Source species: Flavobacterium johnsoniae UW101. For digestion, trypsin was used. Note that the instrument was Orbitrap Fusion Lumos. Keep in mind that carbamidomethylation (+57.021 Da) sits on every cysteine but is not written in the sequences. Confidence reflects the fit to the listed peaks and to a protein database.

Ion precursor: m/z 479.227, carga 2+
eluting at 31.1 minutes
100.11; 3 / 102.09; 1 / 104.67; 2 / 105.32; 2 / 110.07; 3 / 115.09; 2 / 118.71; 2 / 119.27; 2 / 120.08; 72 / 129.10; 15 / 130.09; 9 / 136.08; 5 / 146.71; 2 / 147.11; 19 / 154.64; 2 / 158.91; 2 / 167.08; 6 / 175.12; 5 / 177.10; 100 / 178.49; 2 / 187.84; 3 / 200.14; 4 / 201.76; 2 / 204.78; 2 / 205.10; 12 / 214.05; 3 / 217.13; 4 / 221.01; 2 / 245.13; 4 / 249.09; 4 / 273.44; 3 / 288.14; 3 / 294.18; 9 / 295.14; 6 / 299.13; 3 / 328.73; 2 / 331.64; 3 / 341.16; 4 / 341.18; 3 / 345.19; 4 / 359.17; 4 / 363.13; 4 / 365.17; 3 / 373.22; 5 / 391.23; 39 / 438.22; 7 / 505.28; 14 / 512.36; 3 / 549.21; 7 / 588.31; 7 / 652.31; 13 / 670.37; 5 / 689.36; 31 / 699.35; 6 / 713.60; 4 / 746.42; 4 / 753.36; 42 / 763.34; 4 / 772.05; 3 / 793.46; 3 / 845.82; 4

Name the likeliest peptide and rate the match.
{"GFTM[+15.9949]NPFK": "firm, 99%"}

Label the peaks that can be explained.
120.08 [imm F], 129.10 [y1-H2O], 130.09 [y1-NH3], 147.11 [y1], 177.10 [a2], 205.10 [b2], 217.13 [internal PF-CO], 245.13 [internal PF], 249.09 [internal TM[+15.9949]], 288.14 [b3-H2O], 294.18 [y2], 359.17 [internal NPF], 363.13 [internal TM[+15.9949]N], 373.22 [y3-H2O], 391.23 [y3], 505.28 [y4], 549.21 [b5-H2O], 588.31 [y5-CH4SO], 652.31 [y5], 689.36 [y6-CH4SO], 753.36 [y6]

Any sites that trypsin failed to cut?
Missed cleavages: none.